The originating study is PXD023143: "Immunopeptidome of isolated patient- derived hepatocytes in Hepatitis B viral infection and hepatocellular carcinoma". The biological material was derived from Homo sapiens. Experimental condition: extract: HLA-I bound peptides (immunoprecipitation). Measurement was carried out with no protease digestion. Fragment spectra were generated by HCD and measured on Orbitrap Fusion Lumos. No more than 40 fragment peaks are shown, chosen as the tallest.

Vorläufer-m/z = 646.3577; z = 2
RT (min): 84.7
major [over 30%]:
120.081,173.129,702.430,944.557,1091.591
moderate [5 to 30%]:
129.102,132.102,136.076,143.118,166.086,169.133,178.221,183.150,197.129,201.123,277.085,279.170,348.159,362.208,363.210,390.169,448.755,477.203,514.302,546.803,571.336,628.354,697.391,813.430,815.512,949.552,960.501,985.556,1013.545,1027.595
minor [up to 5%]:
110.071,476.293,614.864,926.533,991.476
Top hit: SLM(ox)ELPRGLFL (0.99)
Mods: oxidation on M3
Elemental formula: C59H98N14O16S
Precursor mass error: +0.2 ppm
Intensity explained: 68%
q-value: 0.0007
Protein match: Leucine-rich repeat-containing protein 55 (LRRC55, Q6ZSA7)
Residues: 100-110
Measured neutral mass: 1290.701 Da
Peak assignments: immonium F (120.081), y1 (132.102), a2 (173.129), b2 (201.123), internal-M(ox)E (277.085), y2 (279.170), b3 (348.159), internal-LM(ox)E (390.169), b4 (477.203), internal-PRGLF (571.336), y6 (702.430), y7 (815.512), y8 (944.557), b9-CH4SO (949.552), a9 (985.556), b9 (1013.545), y9-CH4SO (1027.595), y9 (1091.591)